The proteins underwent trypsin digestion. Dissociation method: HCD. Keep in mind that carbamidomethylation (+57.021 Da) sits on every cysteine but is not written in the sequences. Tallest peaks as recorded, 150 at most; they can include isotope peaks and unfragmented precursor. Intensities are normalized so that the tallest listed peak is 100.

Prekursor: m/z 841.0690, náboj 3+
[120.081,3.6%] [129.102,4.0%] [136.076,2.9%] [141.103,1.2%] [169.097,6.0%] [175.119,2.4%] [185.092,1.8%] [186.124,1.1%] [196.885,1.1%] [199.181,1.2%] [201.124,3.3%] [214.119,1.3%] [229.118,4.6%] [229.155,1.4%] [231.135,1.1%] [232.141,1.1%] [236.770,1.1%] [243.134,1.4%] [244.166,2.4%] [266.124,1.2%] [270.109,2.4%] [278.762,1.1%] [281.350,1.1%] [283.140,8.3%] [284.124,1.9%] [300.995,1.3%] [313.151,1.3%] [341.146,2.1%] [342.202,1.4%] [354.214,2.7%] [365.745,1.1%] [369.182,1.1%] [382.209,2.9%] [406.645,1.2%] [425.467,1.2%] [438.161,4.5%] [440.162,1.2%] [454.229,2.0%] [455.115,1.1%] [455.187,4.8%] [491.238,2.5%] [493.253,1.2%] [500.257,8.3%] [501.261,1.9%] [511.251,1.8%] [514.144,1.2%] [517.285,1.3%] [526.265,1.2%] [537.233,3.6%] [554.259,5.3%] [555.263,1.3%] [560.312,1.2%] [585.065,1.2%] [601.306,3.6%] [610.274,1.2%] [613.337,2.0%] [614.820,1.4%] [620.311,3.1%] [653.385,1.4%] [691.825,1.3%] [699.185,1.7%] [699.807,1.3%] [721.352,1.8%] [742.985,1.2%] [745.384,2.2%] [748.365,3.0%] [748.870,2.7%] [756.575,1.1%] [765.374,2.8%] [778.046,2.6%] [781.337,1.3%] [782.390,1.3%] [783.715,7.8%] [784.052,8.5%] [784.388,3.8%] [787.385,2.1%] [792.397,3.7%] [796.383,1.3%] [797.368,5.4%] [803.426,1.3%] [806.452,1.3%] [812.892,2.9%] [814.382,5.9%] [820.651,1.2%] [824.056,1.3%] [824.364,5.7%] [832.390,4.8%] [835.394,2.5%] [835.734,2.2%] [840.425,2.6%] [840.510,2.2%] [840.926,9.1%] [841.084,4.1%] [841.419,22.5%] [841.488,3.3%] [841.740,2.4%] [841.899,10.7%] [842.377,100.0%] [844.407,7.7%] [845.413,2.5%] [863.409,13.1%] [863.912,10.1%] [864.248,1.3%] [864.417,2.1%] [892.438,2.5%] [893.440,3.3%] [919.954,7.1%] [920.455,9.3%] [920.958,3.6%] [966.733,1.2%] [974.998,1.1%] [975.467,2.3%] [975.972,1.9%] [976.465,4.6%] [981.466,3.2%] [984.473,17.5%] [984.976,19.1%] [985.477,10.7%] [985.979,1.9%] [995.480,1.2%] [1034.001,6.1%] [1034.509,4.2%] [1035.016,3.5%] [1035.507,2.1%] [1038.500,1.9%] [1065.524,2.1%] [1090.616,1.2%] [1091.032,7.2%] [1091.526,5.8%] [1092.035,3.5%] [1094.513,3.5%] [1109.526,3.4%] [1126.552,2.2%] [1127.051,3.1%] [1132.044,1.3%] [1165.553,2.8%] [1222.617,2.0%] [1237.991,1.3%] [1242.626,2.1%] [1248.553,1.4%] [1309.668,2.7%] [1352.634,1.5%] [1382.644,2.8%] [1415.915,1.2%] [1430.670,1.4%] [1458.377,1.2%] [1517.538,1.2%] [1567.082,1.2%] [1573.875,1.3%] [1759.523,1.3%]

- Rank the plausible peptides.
  GDPANVEITELCIQHGWTPGNGR
Probability: 99%

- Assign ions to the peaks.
  141.103 is int(PA-28), 169.097 is int(PA), 175.119 is y1, 186.124 is int(NV-28), 201.124 is int(VE-28), 214.119 is int(NV), 229.118 is int(VE), 243.134 is int(EI), 266.124 is int(QH), 270.109 is b3, 283.140 is int(PAN), 284.124 is int(DPA), 313.151 is a4, 341.146 is b4, 342.202 is int(VEI), 382.209 is int(PANV), 438.161 is b5-17, 455.187 is b5, 491.238 is y9^2, 500.257 is y5, 501.261 is y5 13C, 511.251 is int(PANVE), 526.265 is a6, 537.233 is b6-17, 554.259 is b6, 555.263 is b6 13C, 601.306 is y6, 691.825 is y12^2, 748.365 is y13^2, 748.870 is y13^2 13C, 783.715 is y21^3, 784.052 is y21^3 13C, 784.388 is y21^3 13C2, 787.385 is y7, 796.383 is b8, 812.892 is y14^2, 835.394 is prec-17^3, 835.734 is prec-17^3 13C, 844.407 is y8, 845.413 is y8 13C, 863.409 is y15^2, 863.912 is y15^2 13C, 864.417 is y15^2 13C2, 919.954 is y16^2, 920.455 is y16^2 13C, 920.958 is y16^2 13C2, 975.467 is y17-18^2, 975.972 is y17-18^2 13C, 981.466 is y9, 984.473 is y17^2, 984.976 is y17^2 13C, 985.477 is y17^2 13C2, 985.979 is y17^2 13C3, 1034.001 is y18^2, 1034.509 is y18^2 13C, 1035.016 is y18^2 13C2, 1091.032 is y19^2, 1091.526 is y19^2 13C, 1092.035 is y19^2 13C2, 1109.526 is y10, 1126.552 is y20^2, 1127.051 is y20^2 13C, 1222.617 is y11, 1382.644 is y12